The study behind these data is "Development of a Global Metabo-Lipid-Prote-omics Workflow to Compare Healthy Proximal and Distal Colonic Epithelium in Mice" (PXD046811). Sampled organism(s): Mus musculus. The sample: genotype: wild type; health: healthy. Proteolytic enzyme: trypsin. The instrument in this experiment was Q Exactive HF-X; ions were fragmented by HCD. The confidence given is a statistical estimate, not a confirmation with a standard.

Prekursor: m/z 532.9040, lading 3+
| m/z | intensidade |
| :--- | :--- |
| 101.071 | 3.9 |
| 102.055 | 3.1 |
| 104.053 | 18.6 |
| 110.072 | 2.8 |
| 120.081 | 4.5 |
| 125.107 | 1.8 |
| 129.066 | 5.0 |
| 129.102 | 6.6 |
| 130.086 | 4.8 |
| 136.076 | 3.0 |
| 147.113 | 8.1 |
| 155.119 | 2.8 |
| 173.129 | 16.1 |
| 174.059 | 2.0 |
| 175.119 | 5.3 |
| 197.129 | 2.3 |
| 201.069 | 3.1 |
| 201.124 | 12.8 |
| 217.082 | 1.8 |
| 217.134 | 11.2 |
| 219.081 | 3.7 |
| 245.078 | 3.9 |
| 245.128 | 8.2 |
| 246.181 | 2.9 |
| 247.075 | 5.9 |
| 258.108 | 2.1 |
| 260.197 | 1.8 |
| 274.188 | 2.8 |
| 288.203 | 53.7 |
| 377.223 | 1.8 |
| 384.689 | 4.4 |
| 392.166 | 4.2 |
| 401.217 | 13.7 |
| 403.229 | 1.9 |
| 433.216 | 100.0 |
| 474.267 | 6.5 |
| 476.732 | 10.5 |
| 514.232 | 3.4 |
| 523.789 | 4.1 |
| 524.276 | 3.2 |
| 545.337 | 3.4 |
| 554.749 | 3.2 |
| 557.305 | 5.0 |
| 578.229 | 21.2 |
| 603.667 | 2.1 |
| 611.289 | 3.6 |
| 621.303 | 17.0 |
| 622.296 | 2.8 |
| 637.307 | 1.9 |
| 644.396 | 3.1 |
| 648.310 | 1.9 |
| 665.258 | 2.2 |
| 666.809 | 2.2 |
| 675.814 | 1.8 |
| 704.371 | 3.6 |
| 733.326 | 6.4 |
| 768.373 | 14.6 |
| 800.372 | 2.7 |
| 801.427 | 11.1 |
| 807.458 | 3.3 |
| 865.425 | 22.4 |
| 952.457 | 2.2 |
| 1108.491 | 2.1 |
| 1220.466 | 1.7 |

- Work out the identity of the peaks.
  m/z 102.055: imm(E)
m/z 104.053: imm(M)
m/z 110.072: imm(H)
m/z 129.102: y1-H2O
m/z 130.086: y1-NH3
m/z 136.076: imm(Y)
m/z 147.113: y1
m/z 219.081: a2
m/z 246.181: y2
m/z 247.075: b2
m/z 377.223: y3
m/z 554.749: y9^2
m/z 611.289: y10^2
m/z 637.307: y5
m/z 666.809: y11-H2O^2
m/z 675.814: y11^2
m/z 733.326: y12^2
m/z 800.372: y6
m/z 1108.491: y9
m/z 1220.466: b10

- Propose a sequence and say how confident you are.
  MDEIGNHYMEMVK
Match confidence: 0.90
Probable co-eluting peptide: LSPFM(ox)ADIR/2 at m/z 533.27, with y1 175.119, b2 201.124, y2 288.203, y3 403.229, y4 474.267, y5 621.303, y6 768.373, y7 865.425, y8 952.457